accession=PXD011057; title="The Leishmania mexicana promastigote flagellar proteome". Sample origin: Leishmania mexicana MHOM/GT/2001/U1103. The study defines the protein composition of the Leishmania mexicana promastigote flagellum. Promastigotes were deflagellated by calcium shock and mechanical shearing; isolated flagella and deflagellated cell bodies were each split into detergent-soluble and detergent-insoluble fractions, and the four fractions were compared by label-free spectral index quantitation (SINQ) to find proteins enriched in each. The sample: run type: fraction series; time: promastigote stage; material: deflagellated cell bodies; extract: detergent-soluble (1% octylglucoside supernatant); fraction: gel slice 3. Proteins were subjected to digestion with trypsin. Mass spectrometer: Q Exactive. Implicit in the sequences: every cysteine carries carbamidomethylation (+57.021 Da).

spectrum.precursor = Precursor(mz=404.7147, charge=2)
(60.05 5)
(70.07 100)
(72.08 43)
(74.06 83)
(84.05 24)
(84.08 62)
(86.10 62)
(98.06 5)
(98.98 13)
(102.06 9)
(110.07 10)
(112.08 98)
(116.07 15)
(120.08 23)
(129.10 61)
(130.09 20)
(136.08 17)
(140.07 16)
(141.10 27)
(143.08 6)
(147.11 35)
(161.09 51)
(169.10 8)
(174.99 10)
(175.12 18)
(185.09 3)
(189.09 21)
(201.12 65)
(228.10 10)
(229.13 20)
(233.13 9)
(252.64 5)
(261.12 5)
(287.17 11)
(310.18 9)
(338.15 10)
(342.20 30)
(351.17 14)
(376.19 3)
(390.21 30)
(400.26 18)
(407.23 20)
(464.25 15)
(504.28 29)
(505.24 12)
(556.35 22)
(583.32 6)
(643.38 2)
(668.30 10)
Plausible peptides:
1. TSGVLGM(+15.99)K, 98%
Modified residues: oxidation on M7; Elemental formula: C33H61N9O12S; Mass error: -1.5 ppm; Intensity explained: 45%; Backbone bonds with an ion: 4 of 7; Observed mass: 807.415 Da
Identified fragments:
(60.05 5) <imm(S)>
(70.07 100) <unknown>
(72.08 43) <imm(V)>
(74.06 83) <a1>
(84.05 24) <unknown>
(84.08 62) <imm(K-NH3)>
(86.10 62) <imm(L/I)>
(98.06 5) <unknown>
(98.98 13) <unknown>
(102.06 9) <unknown>
(110.07 10) <unknown>
(112.08 98) <unknown>
(116.07 15) <unknown>
(120.08 23) <unknown>
(129.10 61) <y1-H2O>
(130.09 20) <y1-NH3>
(136.08 17) <unknown>
(140.07 16) <unknown>
(141.10 27) <unknown>
(143.08 6) <unknown>
(147.11 35) <y1>
(161.09 51) <a2>
(169.10 8) <unknown>
(174.99 10) <unknown>
(175.12 18) <unknown>
(185.09 3) <unknown>
(189.09 21) <b2>
(201.12 65) <unknown>
(228.10 10) <b3-H2O>
(229.13 20) <unknown>
(233.13 9) <unknown>
(252.64 5) <unknown>
(261.12 5) <unknown>
(287.17 11) <y3-CH4SO>
(310.18 9) <unknown>
(338.15 10) <unknown>
(342.20 30) <unknown>
(351.17 14) <y3>
(376.19 3) <unknown>
(390.21 30) <unknown>
(400.26 18) <y4-CH4SO>
(407.23 20) <unknown>
(464.25 15) <y4>
(504.28 29) <unknown>
(505.24 12) <unknown>
(556.35 22) <y6-CH4SO>
(583.32 6) <unknown>
(643.38 2) <y7-CH4SO>
(668.30 10) <unknown>